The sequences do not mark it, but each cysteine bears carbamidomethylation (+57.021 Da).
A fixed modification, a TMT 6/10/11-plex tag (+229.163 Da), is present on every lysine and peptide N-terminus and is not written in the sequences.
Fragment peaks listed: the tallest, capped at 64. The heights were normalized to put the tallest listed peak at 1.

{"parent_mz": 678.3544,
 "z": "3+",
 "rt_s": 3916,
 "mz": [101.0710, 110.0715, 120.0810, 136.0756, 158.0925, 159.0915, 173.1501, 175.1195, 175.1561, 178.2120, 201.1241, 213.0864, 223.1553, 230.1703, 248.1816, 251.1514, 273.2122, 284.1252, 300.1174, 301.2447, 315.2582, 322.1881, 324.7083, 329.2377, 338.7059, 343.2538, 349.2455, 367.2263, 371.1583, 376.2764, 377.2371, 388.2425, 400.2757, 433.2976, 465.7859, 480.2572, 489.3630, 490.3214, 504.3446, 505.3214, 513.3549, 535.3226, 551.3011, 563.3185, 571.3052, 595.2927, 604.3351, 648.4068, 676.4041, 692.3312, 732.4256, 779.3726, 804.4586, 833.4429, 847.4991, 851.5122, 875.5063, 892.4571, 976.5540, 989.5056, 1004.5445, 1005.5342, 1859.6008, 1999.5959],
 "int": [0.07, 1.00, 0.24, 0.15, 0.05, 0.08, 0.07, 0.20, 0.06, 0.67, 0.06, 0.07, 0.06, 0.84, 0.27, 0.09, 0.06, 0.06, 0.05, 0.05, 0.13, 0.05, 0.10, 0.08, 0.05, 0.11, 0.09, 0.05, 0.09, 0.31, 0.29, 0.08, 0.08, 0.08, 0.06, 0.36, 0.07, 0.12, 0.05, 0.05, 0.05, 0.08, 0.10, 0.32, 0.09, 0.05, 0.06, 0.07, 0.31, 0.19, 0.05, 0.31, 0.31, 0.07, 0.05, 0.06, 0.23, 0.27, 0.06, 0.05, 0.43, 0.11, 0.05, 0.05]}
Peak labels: 175.12 y1 +R, 322.19 y2 +F, 480.26 y4 +AS, 595.29 y5 +D, 692.33 y6 +P, 779.37 y7 +S, 892.46 y8 +L, 377.24 b1 +F, 563.32 b2 +W, 676.40 b3 +L, 804.46 b4 +Q, 875.51 b5 +A, 1004.54 b6 +E, 571.31 b7²⁺ +H, 158.09 y1-NH3, 349.25 a1, 535.32 a2, 648.41 a3, 976.55 a6, 201.12 int. LS, 213.09 int. PD, 223.16 int. HL-CO, 251.15 int. HL, 284.13 int. PDA, 300.12 int. SPD, 371.16 int. SPDA, 101.07 immonium Q, 110.07 immonium H, 120.08 immonium F, 159.09 immonium W, 230.17 whole tag
Candidates, best first:
* FWLQAEHLSPDASFR [99%]
Modifications: only the fixed ones; Calculated monoisotopic mass: 2032.0370 Da; Explained intensity: 65%; Bonds covered: 13 of 14; From protein: Myomesin 2 (Myom2, Q14BI5); Protein's organism: Mus musculus; Observed mass: 2032.041 Da

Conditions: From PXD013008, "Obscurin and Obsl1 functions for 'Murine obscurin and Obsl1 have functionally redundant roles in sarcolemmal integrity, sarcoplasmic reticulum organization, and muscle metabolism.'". Organism of origin: Mus musculus. Whole muscle lysed, acto-myosin removed by precipitation, trypsin digest, isobaric TMT labelling, pooled and fractionated by high pH reverse phase; nano UPLC C18 on Orbitrap with HCD and EThcD fragmentation. Experimental condition: run type: fraction series; material: soleus muscle. The peptides come from proteins digested with trypsin. Data were collected with HCD fragmentation on LTQ Orbitrap Elite.